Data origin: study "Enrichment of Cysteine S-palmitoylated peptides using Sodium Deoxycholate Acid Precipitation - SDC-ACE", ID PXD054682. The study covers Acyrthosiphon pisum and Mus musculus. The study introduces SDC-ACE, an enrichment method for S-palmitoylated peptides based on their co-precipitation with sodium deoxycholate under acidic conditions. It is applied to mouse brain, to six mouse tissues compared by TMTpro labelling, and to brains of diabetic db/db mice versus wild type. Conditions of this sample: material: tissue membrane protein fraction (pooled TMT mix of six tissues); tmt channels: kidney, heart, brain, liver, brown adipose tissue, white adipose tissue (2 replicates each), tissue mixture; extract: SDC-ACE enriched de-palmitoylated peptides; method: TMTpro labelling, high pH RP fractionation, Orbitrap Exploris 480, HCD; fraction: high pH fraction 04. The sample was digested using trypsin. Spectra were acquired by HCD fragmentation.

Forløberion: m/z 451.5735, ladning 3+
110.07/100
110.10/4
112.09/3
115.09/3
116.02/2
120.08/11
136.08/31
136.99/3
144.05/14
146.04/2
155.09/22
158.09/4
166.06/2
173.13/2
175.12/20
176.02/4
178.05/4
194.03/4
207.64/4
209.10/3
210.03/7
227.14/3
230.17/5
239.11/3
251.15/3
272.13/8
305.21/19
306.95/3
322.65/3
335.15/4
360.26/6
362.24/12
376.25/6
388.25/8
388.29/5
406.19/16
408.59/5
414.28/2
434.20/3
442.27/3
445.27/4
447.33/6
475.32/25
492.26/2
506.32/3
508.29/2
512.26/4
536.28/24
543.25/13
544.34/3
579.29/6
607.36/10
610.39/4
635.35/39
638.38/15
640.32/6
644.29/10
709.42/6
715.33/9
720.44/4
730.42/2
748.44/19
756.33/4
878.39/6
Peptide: [TMTpro]-GLYATHAC[Carbamidomethyl]R
Probability correct: 99%
Modifications: a TMTpro tag on the N-terminus and carbamidomethylation on C8
Formula: C52[13C]7H94N16[15N]2O16S
Calculated monoisotopic mass: 1351.6991 Da
Mass error: -0.3 ppm
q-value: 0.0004
Protein match: Tyrosine 3-monooxygenase (Th, P24529)
Residues: 242-250
Organism: Mus musculus
Measured neutral mass: 1351.699 Da
Ions assigned: 110.07 H immonium, 112.09 R-NH3 immonium, 136.08 Y immonium, 158.09 y1-NH3, 175.12 y1, 209.10 int(HA), 239.11 y6 3+, 272.13 y4 2+, 305.21 intact tag, 322.65 y5 2+, 335.15 y2, 362.24 b1, 406.19 y3, 447.33 a2, 475.32 b2, 543.25 y4, 610.39 a3, 638.38 b3, 644.29 y5, 709.42 b4, 715.33 y6, 878.39 y7